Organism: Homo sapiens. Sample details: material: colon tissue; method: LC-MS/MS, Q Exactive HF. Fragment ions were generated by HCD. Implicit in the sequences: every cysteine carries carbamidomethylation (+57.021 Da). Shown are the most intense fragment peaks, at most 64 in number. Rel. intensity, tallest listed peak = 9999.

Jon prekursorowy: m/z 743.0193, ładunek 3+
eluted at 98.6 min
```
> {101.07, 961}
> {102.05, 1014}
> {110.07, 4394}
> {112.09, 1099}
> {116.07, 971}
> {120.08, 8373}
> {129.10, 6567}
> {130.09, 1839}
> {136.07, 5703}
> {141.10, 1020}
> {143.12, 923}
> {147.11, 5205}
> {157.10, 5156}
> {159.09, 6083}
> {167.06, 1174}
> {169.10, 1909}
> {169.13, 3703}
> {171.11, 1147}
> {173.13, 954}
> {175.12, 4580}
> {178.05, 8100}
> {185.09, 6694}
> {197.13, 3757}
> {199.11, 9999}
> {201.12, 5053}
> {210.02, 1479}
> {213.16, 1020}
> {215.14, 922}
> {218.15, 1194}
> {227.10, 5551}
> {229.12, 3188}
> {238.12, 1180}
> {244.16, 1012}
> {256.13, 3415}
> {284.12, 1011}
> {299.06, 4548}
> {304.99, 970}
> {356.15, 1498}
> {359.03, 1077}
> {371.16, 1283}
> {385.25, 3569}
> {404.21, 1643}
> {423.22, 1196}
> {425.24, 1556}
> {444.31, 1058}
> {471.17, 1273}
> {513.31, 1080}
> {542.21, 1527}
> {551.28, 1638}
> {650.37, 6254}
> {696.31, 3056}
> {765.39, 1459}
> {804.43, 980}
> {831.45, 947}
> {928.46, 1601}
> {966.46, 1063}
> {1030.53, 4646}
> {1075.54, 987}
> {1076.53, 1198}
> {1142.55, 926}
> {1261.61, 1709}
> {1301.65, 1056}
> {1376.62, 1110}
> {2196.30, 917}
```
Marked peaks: 175.12: y1 +R, 385.25: y3 +PL, 513.31: y4 +Q, 650.37: y5 +H, 765.39: y6 +D, 928.46: y7 +Y, 1075.54: y8 +F, 1261.61: y9 +W, 1376.62: y10 +D, 227.10: b2 +PE, 356.15: b3 +E, 471.17: b4 +D, 542.21: b5 +A, 199.11: a2, 284.12: internal DAP, 425.24: internal PVLD, 101.07: imm Q, 102.05: imm E, 110.07: imm H, 112.09: imm R-NH3, 120.08: imm F, 136.07: imm Y, 159.09: imm W, 1076.53: y8+i
Peptide call: PEEDAPVLDWFYDHQPLR (secure, 99%)
Elemental formula: C103H143N25O31 | Theoretical neutral mass: 2226.0382 Da | Cleavages seen: 13 of 17 | Organism: Homo sapiens | Precursor neutral mass: 2226.036 Da | Stretches of unproven order: P1-E2, P6-L8, P16-L17